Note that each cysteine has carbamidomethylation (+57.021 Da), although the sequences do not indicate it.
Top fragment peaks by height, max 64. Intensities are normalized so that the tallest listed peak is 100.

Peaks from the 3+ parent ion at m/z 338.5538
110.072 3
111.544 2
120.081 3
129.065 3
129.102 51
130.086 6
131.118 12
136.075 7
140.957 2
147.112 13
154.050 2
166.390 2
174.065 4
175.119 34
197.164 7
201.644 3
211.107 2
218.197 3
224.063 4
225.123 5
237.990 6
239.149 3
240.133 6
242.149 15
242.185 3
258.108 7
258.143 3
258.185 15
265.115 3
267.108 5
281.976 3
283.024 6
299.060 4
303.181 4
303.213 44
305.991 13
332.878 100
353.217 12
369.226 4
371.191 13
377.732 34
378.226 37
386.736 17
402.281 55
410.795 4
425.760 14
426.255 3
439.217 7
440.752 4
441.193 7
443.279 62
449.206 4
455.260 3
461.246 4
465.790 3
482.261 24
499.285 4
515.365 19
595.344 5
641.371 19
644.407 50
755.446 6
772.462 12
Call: KLQELVRK, 99%
PTMs: none; Molecular formula: C45H84N14O12; Calculated mass: 1012.6393 Da; Intensity explained: 74%; Protein match: SLAIN motif-containing protein 1 (SLAIN1, Q8ND83); Residues: 31-38; Precursor neutral mass: 1012.640 Da
Peaks accounted for:
110.072 3 unknown
111.544 2 unknown
120.081 3 unknown
129.065 3 unknown
129.102 51 y1-18
130.086 6 y1-17
131.118 12 unknown
136.075 7 unknown
140.957 2 unknown
147.112 13 y1
154.050 2 unknown
166.390 2 unknown
174.065 4 unknown
175.119 34 unknown
197.164 7 unknown
201.644 3 y3^2+
211.107 2 unknown
218.197 3 unknown
224.063 4 unknown
225.123 5 unknown
237.990 6 unknown
239.149 3 unknown
240.133 6 unknown
242.149 15 int(LQ)
242.185 3 b2
258.108 7 int(QE)
258.143 3 unknown
258.185 15 y4^2+
265.115 3 unknown
267.108 5 unknown
281.976 3 unknown
283.024 6 unknown
299.060 4 unknown
303.181 4 unknown
303.213 44 y2
305.991 13 unknown
332.878 100 prec-17^3+
353.217 12 b3-17
369.226 4 unknown
371.191 13 int(LQE)
377.732 34 y6-18^2+
378.226 37 y6-17^2+
386.736 17 y6^2+
402.281 55 y3
410.795 4 unknown
425.760 14 b7-17^2+
426.255 3 unknown
439.217 7 unknown
440.752 4 unknown
441.193 7 unknown
443.279 62 y7^2+
449.206 4 unknown
455.260 3 unknown
461.246 4 unknown
465.790 3 unknown
482.261 24 b4-17
499.285 4 b4
515.365 19 y4
595.344 5 b5-17
641.371 19 unknown
644.407 50 y5
755.446 6 unknown
772.462 12 y6

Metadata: The material is from Homo sapiens. Cleavage enzyme: trypsin. Fragmentation = HCD.